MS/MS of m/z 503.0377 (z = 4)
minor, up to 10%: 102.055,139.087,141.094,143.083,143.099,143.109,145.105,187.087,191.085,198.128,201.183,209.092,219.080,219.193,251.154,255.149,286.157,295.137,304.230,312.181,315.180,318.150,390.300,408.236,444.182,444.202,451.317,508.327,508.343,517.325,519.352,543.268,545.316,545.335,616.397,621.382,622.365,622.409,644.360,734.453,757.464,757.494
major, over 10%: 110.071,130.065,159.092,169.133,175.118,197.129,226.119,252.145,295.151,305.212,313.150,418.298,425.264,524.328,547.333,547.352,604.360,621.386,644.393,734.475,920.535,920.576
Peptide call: (itraq8)-LEPQSMVWLPVLHR (99%)
Theoretical neutral mass: 2008.1235 Da; Intensity explained: 55%; Observed mass: 2008.122 Da; Stretches of unproven order: Q4-V7
Assigned peaks:
102.055	Imm-E
110.071	Imm-H
159.092	Imm-W
169.133	int PV-CO
175.118	y1
191.085	int SM-CO
197.129	int PV
219.080	int SM
226.119	int PQ
286.157	int VW
295.151	y2-NH3
305.212	intact tag
312.181	y2
313.150	int PQS
318.150	int SMV
390.300	a1
408.236	y3-NH3
418.298	b1
425.264	y3
519.352	a2
524.328	y4
547.333	b2
604.360	y5-NH3
616.397	a3
621.382	y5
644.393	b3
734.475	y6
920.535	y7

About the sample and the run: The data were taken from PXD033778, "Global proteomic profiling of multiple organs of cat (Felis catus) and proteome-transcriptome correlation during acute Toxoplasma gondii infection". The sample derives from Felis catus. Recorded for this sample: time: 7 days post-infection. Digestion was done with trypsin. Spectra were acquired on TripleTOF 5600.